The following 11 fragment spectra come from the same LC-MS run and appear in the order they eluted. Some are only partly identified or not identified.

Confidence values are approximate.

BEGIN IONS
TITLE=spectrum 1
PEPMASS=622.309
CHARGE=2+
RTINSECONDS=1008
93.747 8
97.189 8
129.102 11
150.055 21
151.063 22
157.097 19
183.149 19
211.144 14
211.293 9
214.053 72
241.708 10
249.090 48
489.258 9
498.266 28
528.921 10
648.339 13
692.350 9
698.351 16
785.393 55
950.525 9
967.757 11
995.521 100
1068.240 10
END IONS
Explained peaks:
129.10  y1-H2O
157.10  internal-VG
183.15  internal-PI-CO
211.14  internal-PI
249.09  b2
489.26  y11-H2O^2+
498.27  y11^2+
698.35  y8
785.39  y9
995.52  y11
Rank 1: TM[Oxidation]PISGGHVGGSK - 0.90

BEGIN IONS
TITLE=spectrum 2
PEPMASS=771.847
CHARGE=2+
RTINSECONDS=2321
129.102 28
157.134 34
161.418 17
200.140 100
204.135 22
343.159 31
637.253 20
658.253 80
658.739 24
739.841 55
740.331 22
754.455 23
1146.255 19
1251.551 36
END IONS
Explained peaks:
129.10  y1-H2O
200.14  a2
204.14  y2
343.16  b3
Rank 1: NIDADTGM[Oxidation]RDSFGK - 0.60

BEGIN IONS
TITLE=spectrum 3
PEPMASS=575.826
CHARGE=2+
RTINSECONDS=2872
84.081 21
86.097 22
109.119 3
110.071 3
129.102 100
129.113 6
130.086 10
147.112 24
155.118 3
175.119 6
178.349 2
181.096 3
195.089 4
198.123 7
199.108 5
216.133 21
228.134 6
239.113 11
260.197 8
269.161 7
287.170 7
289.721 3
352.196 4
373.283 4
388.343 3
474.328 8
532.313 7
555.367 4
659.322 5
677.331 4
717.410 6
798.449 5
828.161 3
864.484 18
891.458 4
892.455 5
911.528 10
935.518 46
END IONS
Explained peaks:
84.08  imm K-NH3
86.10  imm L/I
129.10  y1-H2O
130.09  y1-NH3
147.11  y1
198.12  b2-H2O
199.11  b2-NH3
216.13  b2
260.20  y2
269.16  b3-H2O
287.17  b3
373.28  y3
474.33  y4
532.31  y9^2+
659.32  b6-H2O
677.33  b6
717.41  y6
864.48  y7
891.46  b8
892.46  b8 13C
935.52  y8
Rank 1: SKAFNETLLK - 0.99

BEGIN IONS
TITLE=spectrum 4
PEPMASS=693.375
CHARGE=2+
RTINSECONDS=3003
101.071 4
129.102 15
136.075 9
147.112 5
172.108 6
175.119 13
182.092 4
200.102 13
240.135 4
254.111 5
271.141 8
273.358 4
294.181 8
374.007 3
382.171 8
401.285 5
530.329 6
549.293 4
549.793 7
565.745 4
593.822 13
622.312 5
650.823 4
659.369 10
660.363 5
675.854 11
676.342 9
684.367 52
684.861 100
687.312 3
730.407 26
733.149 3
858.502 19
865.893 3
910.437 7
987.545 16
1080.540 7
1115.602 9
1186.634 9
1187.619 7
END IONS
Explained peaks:
101.07  a1
172.11  a2
175.12  y1
182.09  b2-H2O
200.10  b2
254.11  b3-NH3
271.14  b3
382.17  b4-NH3
401.29  y3
530.33  y4
549.79  y9-NH3^2+
593.82  y10^2+
659.37  y5
684.37  prec-H2O^2+
684.86  prec-NH3^2+
730.41  y6
858.50  y7
987.55  y8
1115.60  y9
1186.63  y10
Rank 1: QAAQEKAEELLR - 0.99

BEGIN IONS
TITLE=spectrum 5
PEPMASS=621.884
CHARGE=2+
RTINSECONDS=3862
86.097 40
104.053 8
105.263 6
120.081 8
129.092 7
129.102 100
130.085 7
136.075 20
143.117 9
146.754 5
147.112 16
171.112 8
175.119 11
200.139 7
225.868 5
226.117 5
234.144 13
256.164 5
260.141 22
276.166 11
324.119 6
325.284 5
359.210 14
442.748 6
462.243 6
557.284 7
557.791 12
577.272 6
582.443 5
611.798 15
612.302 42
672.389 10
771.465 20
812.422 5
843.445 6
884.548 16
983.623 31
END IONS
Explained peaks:
86.10  imm L/I
104.05  imm M
129.10  y1-H2O
130.09  y1-NH3
147.11  y1
260.14  b2
359.21  b3
672.39  y6
771.47  y7
884.55  y8
983.62  y9
Rank 1: MKVLVNGQLLK - 0.90

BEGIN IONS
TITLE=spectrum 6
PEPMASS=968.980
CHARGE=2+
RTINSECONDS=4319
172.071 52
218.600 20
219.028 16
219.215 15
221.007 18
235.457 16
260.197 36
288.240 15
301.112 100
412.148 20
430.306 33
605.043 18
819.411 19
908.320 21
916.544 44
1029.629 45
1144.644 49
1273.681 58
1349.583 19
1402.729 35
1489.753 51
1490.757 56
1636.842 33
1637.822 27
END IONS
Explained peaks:
172.07  b2
260.20  y2
301.11  b3
430.31  y4
908.32  b8
916.54  y8
1029.63  y9
1144.64  y10
1273.68  y11
1402.73  y12
1489.75  y13
1490.76  y13 13C
1636.84  y14
Rank 1: NGEFSEEDIEQTKAVIK - 0.99

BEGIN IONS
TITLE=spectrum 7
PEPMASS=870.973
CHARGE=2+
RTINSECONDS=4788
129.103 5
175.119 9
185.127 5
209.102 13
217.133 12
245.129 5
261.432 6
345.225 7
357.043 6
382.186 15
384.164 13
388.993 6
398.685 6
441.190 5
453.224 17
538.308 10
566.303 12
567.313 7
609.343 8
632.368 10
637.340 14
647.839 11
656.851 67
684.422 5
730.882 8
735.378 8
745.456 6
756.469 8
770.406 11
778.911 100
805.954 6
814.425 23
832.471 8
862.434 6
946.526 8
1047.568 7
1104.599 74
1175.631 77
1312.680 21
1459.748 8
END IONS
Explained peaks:
175.12  y1
185.13  b2
209.10  internal-HA
217.13  internal-PF-CO
245.13  internal-PF
345.23  y3
382.19  internal-PFH
453.22  internal-APFH
538.31  a5
566.30  b5
609.34  a6
632.37  y6
637.34  b6
647.84  y13-H2O^2+
656.85  y13^2+
745.46  y7
770.41  y15-NH3^2+
778.91  y15^2+
814.43  y16^2+
832.47  y8
946.53  y9
1047.57  y10
1104.60  y11
1175.63  y12
1312.68  y13
1459.75  y14
Rank 1: IAPFHAGTNSISSIGLR - 0.99

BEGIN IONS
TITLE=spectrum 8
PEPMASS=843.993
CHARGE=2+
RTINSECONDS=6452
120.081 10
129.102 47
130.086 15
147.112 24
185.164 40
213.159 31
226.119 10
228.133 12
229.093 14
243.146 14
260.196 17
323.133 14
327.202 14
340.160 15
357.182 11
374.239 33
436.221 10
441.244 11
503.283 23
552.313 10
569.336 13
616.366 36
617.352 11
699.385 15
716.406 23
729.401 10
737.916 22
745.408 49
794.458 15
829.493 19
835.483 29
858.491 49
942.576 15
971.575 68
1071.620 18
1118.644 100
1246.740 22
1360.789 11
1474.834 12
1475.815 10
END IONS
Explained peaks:
120.08  imm F
129.10  y1-H2O
130.09  y1-NH3
147.11  y1
185.16  a2
213.16  b2
228.13  internal-LN
229.09  internal-NN
243.15  internal-NK
260.20  y2
327.20  b3
374.24  y3
441.24  b4
503.28  y4
552.31  b5-NH3
569.34  b5
616.37  y5
699.39  b6-NH3
716.41  b6
729.40  y12-NH3^2+
737.92  y12^2+
745.41  y6
794.46  y13^2+
829.49  b7
835.48  prec-NH3^2+
858.49  y7
942.58  b8
971.58  y8
1071.62  b9
1118.64  y9
1246.74  y10
1360.79  y11
1474.83  y12
Rank 1: VLNNKFLIELENLK - 0.99

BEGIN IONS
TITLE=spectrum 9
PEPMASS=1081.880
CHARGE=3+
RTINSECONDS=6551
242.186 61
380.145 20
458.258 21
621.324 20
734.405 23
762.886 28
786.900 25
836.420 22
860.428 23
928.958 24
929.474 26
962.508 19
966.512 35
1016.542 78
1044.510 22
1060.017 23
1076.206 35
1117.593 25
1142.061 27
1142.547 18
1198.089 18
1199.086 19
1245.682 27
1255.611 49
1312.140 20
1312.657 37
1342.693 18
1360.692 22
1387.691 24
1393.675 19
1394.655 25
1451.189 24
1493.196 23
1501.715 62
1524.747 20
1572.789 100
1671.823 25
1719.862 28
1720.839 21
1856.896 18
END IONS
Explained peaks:
242.19  b2
380.15  internal-TDY
458.26  b4
621.32  b5
734.41  b6
762.89  b12^2+
786.90  y15^2+
836.42  b13^2+
860.43  y16^2+
928.96  y17^2+
962.51  b8
1016.54  y10
1060.02  y19^2+
1076.21  prec-NH3^3+
1117.59  y11
1198.09  y21^2+
1245.68  y12
1255.61  y22^2+
1312.14  y23^2+
1342.69  y13-H2O
1360.69  y13
1387.69  b11
1393.68  y24^2+
1451.19  y25^2+
1493.20  y26-NH3^2+
1501.72  y26^2+
1524.75  b12
1572.79  y15
1671.82  b13
1719.86  y16
1856.90  y17
Rank 1: LKTDYIDLYYVHFPDDKTPMAEVAGTLK - 0.99

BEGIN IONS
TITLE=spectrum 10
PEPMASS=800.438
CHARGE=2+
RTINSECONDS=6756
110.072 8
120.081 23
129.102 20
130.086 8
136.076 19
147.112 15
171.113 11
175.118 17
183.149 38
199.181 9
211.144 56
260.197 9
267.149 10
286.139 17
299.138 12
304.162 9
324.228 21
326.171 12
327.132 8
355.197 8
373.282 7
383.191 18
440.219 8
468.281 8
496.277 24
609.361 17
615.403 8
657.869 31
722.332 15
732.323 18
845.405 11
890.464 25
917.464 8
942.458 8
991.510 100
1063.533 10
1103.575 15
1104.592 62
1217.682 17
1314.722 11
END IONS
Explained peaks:
129.10  y1-H2O
130.09  y1-NH3
147.11  y1
171.11  b2
183.15  internal-PL-CO
211.14  internal-PL
260.20  y2
286.14  b3
324.23  internal-PLI
326.17  internal-DPL
355.20  a4
373.28  y3
383.19  b4
468.28  a5
496.28  b5
609.36  b6
615.40  y5
657.87  y11^2+
890.46  y7
991.51  y8
1104.59  y9
1217.68  y10
1314.72  y11
Rank 1: IGDPLITC[Carbamidomethyl]DLELIK - 0.99

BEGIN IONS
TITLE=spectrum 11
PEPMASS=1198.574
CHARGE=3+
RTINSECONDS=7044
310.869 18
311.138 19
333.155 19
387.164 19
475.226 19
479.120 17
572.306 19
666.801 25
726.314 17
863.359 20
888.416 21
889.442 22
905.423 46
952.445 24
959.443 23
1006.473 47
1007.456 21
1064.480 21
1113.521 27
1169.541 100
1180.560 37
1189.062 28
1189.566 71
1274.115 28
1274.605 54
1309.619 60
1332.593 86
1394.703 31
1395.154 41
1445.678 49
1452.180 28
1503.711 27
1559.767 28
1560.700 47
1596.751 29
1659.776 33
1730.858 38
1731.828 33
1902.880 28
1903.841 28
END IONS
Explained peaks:
333.16  internal-AFN
387.16  b4-NH3
475.23  b5
666.80  y11^2+
863.36  b9
888.42  y8-NH3
905.42  y8
1006.47  y9
1169.54  y10
1180.56  y21-NH3^2+
1189.06  y21^2+
1189.57  y21^2+ 13C
1274.12  y23^2+
1309.62  y24^2+
1332.59  y11
1394.70  y26^2+
1445.68  y12
1452.18  y27^2+
1659.78  y14
1730.86  y15
1902.88  y17
Rank 1: AAFNADTDGLAGIQQFAGDATLLYYTTDEAKEGR - 0.90

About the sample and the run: The sample under study is from Bacillus atrophaeus ATCC 9372. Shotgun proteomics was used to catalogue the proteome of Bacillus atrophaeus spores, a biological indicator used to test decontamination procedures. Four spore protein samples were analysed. Protein digestion was performed with trypsin. Acquired on Q Exactive HF.